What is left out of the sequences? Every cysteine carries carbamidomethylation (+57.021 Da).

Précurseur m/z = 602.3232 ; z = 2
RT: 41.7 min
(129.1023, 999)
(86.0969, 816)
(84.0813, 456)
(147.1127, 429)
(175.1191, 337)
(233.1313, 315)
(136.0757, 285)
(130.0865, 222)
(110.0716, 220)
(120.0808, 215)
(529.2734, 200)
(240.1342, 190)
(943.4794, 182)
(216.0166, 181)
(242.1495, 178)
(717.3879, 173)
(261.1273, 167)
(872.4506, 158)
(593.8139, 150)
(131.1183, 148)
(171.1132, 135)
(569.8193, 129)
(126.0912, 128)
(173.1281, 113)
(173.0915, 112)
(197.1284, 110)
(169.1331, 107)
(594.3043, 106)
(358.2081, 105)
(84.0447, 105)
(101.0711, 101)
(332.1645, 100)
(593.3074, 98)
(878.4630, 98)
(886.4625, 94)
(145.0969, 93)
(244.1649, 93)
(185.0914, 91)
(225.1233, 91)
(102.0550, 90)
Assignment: [+42.0106]-KFAELQSPNK (confidence 0.70) or none of these (confidence 0.30)
Annotation: [(147.1127, "y1+"), (358.2081, "y3+"), (886.4625, "y8+"), (171.1132, "b1+"), (943.4794, "b8+"), (529.2734, "b9++"), (129.1023, "y1-H2O+"), (130.0865, "y1-NH3+"), (593.8139, "precursor-NH3++"), (84.0447, "immonium E-H2O"), (84.0813, "immonium K-NH3"), (86.0969, "immonium L/I"), (101.0711, "immonium Q"), (102.0550, "immonium E"), (120.0808, "immonium F")]

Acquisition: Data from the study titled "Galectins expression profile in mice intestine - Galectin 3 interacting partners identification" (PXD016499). The sample was taken from Mus musculus. Sample conditions: strain: C57BL/6; material: jejunum enterocytes. Digestion enzyme: trypsin. Fragmentation used: HCD.